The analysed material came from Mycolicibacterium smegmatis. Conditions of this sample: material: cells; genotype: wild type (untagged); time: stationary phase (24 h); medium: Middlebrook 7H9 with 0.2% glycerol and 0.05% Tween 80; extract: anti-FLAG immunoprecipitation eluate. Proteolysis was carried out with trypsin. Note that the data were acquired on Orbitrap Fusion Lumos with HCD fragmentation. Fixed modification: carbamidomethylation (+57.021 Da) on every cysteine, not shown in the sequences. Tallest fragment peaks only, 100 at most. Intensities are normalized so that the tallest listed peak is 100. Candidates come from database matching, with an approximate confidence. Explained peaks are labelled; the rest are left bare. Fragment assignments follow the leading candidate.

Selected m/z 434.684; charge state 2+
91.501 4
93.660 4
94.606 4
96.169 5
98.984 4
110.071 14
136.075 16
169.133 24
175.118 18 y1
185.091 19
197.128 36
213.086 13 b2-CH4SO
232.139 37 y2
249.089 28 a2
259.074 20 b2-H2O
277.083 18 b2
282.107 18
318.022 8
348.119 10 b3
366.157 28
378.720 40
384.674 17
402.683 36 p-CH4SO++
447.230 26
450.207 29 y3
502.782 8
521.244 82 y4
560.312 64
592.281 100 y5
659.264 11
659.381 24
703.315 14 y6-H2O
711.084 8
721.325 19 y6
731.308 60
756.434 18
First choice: M[Oxidation]EAAW[Dioxidation]GR [90%]
Modifications: oxidation on M1 and dioxidation on W5
Chemical formula: C35H53N11O13S
Intensity explained: 48%
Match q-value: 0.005
Protein match: Geranylgeranyl reductase (MSMEI_0998, I7G7T9)
Location: 338-344
Taxon: Mycolicibacterium smegmatis